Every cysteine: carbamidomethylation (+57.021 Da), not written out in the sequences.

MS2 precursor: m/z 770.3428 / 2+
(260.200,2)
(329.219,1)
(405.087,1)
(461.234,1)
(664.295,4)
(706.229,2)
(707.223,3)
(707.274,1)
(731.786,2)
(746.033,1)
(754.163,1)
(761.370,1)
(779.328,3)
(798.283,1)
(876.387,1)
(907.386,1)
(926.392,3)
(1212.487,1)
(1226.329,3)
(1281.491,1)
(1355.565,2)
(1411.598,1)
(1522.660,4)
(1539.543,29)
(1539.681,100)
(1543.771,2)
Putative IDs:
1. KLSGCSQDCEDLK [0.90]
Chemical formula: C60H102N18O25S2
Calculated mass: 1538.6705 Da
Share of listed intensity explained: 66%
Bonds covered: 6 of 12
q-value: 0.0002
From protein: Prolow-density lipoprotein receptor-related protein 1 (LRP1, Q07954)
Location: 2948-2960
Measured neutral mass: 1538.671 Da
Stretches of unproven order: L2-S3, G4-S6, C9-D11, L12-K13
Annotated peaks: y_2 at 260.200, y_5 at 664.295, y_6 at 779.328, y_7 at 907.386, y_12 at 1411.598, b_3 at 329.219, b_7 at 761.370, b_8 at 876.387, y_11-NH3 at 1281.491, prec at 1539.681

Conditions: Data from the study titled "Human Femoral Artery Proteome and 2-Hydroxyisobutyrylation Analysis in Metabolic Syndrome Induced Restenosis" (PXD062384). This sample is of Homo sapiens origin. Proteins were cut into peptides with trypsin. Instrument = timsTOF Pro. These are deconvoluted peaks, so an ion of higher charge, the precursor included, can appear at its 1+ m/z.